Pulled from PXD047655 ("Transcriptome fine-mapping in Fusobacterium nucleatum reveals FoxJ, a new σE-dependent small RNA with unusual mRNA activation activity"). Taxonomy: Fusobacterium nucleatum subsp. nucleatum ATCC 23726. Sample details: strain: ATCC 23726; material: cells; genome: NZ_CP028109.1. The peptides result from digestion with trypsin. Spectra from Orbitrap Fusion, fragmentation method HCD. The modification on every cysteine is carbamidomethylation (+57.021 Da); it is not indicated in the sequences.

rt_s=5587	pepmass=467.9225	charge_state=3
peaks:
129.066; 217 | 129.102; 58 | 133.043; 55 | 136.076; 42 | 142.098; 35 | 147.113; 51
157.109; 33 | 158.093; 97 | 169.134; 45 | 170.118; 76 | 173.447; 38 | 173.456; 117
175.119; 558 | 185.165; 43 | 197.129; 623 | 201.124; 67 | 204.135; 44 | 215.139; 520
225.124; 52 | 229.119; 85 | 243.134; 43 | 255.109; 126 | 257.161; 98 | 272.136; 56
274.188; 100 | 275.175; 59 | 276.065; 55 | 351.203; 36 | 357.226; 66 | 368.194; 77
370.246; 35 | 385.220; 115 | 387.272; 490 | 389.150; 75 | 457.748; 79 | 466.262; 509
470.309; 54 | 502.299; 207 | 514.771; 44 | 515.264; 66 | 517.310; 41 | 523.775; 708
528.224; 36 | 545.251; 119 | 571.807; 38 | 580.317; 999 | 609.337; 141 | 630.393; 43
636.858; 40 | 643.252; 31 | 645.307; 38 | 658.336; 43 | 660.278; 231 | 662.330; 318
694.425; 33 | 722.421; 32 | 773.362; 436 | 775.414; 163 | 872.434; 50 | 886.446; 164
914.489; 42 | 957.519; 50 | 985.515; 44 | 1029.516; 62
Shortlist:
1. EILDRICDLVR: very strong, 99%
PTMs: only the fixed ones
Chemical formula: C59H104N18O19S
Calculated monoisotopic mass: 1400.7446 Da
Intensity explained: 67%
Bond coverage: 10 of 10
Protein match: Isoleucine--tRNA ligase (ileS, Q8RH47)
Taxon: Fusobacterium nucleatum
Measured neutral mass: 1400.746 Da
Interpreted peaks: [(580.317, "y9(2+)"), (523.775, "y8(2+)"), (175.119, "y1"), (215.139, "a2"), (466.262, "y7(2+)"), (387.272, "y3"), (662.330, "y5"), (502.299, "y4"), (775.414, "y6"), (609.337, "b5-H2O"), (545.251, "int. DRIC"), (385.220, "int. LDR"), (274.188, "y2"), (257.161, "y2-NH3"), (158.093, "y1-NH3"), (229.119, "int. LD"), (457.748, "y7-NH3(2+)"), (389.150, "int. ICD"), (201.124, "int. LD-CO"), (515.264, "y8-NH3(2+)"), (1029.516, "y8-NH3"), (272.136, "int. DR"), (276.065, "int. CD"), (133.043, "Imm-C(cam)"), (225.124, "b2-H2O"), (514.771, "y8-H2O(2+)"), (243.134, "b2"), (914.489, "y7-NH3"), (636.858, "y10(2+)"), (645.307, "y5-NH3"), (571.807, "y9-NH3(2+)"), (370.246, "y3-NH3"), (157.109, "y1-H2O"), (722.421, "b6-H2O")]